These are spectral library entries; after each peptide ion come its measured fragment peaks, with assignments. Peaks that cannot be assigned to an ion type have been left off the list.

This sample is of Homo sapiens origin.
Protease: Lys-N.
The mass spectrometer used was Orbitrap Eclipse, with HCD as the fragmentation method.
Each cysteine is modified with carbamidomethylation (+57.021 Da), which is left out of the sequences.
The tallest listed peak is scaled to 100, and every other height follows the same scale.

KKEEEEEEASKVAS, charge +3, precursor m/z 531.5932
peak 129.102 I=100 b2²⁺
peak 386.238 I=33 b3
peak 491.283 I=24 y5
peak 515.281 I=20 b4
peak 562.317 I=37 y6
peak 626.311 I=28 b5-H2O
peak 659.317 I=15 b11²⁺
peak 673.352 I=16 y7-H2O
peak 691.362 I=27 y7
peak 773.375 I=20 b6
peak 902.398 I=18 b7
Confidence: very high, 99%

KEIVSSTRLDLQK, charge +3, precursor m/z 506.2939
peak 129.102 I=100 y1-H2O
peak 129.114 I=9 immonium R
peak 130.087 I=6 y1-NH3
peak 147.113 I=16 y1
peak 240.134 I=13 b2-H2O
peak 241.116 I=8 b2-NH3
peak 258.145 I=12 b2
peak 300.192 I=24 IVS internal
peak 500.619 I=17 precursor-NH3³⁺
peak 524.295 I=8 y9²⁺
peak 556.800 I=11 b10-NH3²⁺
peak 565.310 I=30 b10²⁺
peak 573.825 I=19 y10²⁺
peak 621.858 I=8 b11²⁺
peak 630.367 I=23 y11²⁺
peak 685.883 I=10 b12²⁺
peak 686.377 I=11 y12-NH3²⁺
peak 694.889 I=16 y12²⁺
peak 1047.577 I=18 y9
Confidence: very high, 99%

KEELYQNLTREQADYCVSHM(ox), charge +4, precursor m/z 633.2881
peak 133.043 I=23 immonium C(cam)
peak 136.076 I=100 immonium Y
peak 303.112 I=20 y2
peak 324.168 I=9 VSH internal
peak 326.145 I=8 y3-CH4SO
peak 390.145 I=27 y3
peak 489.214 I=23 y4
peak 500.274 I=24 b4
peak 635.339 I=12 a5
peak 649.244 I=29 y5
peak 663.328 I=14 b5
peak 756.811 I=16 y12²⁺
peak 791.390 I=11 b6
peak 793.891 I=13 b13-NH3²⁺
peak 812.305 I=12 y6
peak 813.351 I=8 y13²⁺
peak 851.418 I=19 b14-NH3²⁺
peak 859.925 I=29 b14²⁺
peak 870.388 I=11 y14²⁺
Confidence: very high, 99%

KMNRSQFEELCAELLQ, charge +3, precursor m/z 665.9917
peak 120.081 I=30 immonium F
peak 130.049 I=66 y1-NH3
peak 133.043 I=18 immonium C(cam)
peak 147.076 I=100 y1
peak 260.161 I=13 y2
peak 361.119 I=17 CAE internal
peak 575.769 I=17 b9²⁺
peak 632.305 I=21 b10²⁺
peak 712.322 I=22 b11²⁺
peak 747.839 I=34 b12²⁺
peak 812.367 I=87 b13²⁺
peak 1021.481 I=15 b8
peak 1150.534 I=18 b9
peak 1263.613 I=26 b10
Confidence: very high, 99%